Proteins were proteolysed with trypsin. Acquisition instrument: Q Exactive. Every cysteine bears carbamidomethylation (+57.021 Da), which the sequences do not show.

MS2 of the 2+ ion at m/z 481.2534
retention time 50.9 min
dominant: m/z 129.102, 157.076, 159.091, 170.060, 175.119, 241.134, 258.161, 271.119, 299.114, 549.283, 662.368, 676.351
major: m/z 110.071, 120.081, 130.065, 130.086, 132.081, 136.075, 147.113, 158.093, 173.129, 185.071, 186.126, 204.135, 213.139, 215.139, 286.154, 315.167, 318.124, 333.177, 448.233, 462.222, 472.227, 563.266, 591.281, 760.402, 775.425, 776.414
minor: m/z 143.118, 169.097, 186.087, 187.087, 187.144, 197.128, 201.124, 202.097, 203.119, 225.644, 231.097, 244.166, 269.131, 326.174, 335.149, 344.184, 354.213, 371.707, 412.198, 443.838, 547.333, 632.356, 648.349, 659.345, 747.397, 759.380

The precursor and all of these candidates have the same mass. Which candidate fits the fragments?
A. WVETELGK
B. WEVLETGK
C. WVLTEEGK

The answer is WVLTEEGK, option C. Matching the b and y ions to the spectrum gives 5 for A, 3 for B and 8 for C.

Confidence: near certain
Peaks accounted for: 258.16 (a_2), 159.09 (immonium W), 676.35 (y_6), 129.10 (y_1-H2O), 563.27 (y_5), 775.43 (y_7), 204.14 (y_2), 130.09 (y_1-NH3), 315.17 (y_3-H2O), 147.11 (y_1), 333.18 (y_3), 286.15 (b_2), 462.22 (y_4), 344.18 (internal LTE)